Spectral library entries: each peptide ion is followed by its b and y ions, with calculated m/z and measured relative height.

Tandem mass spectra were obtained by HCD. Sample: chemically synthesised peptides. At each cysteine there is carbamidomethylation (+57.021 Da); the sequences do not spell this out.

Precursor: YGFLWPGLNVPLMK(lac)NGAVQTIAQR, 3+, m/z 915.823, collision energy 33
175.119 <26> y1+
221.092 <11> b2+
303.178 <16> y2+
368.160 <59> b3+
374.215 <49> y3+
481.245 <18> b4+
487.299 <20> y4+
588.346 <36> y5+
667.324 <28> b5+
716.405 <83> y6+
764.377 <4> b6+
799.938 <20> y14++
815.473 <74> y7+
886.510 <28> y8+
906.493 <5> y16++
934.482 <6> b8+
943.532 <78> y9+
1040.073 <12> y19++
1048.525 <9> b9+
1057.575 <100> y10+
1147.594 <26> b10+
1257.691 <41> y11+
1388.731 <22> y12+
1501.816 <5> y13+
1598.868 <73> y14+

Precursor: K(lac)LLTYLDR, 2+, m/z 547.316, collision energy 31
175.119 <32> y1+
290.146 <4> y2+
314.207 <38> b2+
403.230 <8> y3+
427.292 <14> b3+
528.339 <2> b4+
566.293 <20> y4+
667.341 <47> y5+
780.425 <100> y6+
804.487 <1> b6+
893.509 <22> y7+
919.513 <1> b7+

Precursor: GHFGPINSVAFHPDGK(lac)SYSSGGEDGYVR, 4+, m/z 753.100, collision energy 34
175.119 <45> y1+
195.088 <100> b2+
274.187 <19> y2+
342.156 <47> b3+
399.178 <24> b4+
405.698 <6> b8++
437.251 <8> y3+
455.233 <3> b9++
494.272 <87> y4+
496.230 <4> b5+
609.299 <70> y5+
632.815 <5> b12++
738.342 <24> y6+
738.855 <5> b14++
767.365 <9> b15++
795.363 <44> y7+
810.389 <14> b8+
852.385 <95> y8+
867.423 <32> b16++
909.458 <6> b9+
910.939 <29> b17++
939.417 <95> y9+
980.495 <7> b10+
1026.449 <75> y10+
1079.503 <6> b20++
1127.563 <15> b11+
1189.512 <8> y11+
1258.559 <3> b24++
1264.622 <24> b12+
1276.544 <6> y12+
1745.761 <5> y16+

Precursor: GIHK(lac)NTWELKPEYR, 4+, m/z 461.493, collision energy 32
171.113 <10> b2+
175.119 <93> y1+
282.642 <25> y4++
308.172 <8> b3+
311.669 <6> b5++
338.182 <29> y2+
346.690 <14> y5++
362.193 <6> b6++
403.232 <16> y6++
455.233 <95> b7++
467.225 <7> y3+
467.753 <11> y7++
508.288 <13> b4+
560.793 <31> y8++
564.278 <100> y4+
611.317 <8> y9++
622.331 <15> b5+
692.373 <6> y5+
723.378 <12> b6+
753.391 <2> b12++
805.457 <18> y6+
934.499 <13> y7+

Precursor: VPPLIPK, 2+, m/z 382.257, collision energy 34
147.113 <100> y1+
197.128 <27> b2+
294.181 <33> b3+
357.250 <19> y3+

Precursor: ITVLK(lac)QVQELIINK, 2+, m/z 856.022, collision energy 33
147.113 <22> y1+
215.139 <60> b2+
261.156 <82> y2+
314.207 <100> b3+
374.240 <73> y3+
427.292 <12> b4+
487.324 <41> y4+
600.408 <21> y5+
627.408 <11> b5+
642.880 <12> y10++
729.451 <14> y6+
854.535 <13> b7+
857.509 <36> y7+
956.578 <65> y8+
1084.636 <86> y9+
1111.636 <15> b9+
1284.752 <60> y10+
1397.836 <30> y11+

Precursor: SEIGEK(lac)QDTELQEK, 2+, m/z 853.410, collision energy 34
147.113 <100> y1+
217.082 <77> b2+
330.166 <28> b3+
404.214 <69> y3+
646.341 <83> y5+
747.388 <60> y6+
862.415 <36> y7+
990.474 <37> y8+
1190.590 <35> y9+
1319.633 <30> y10+
1376.654 <52> y11+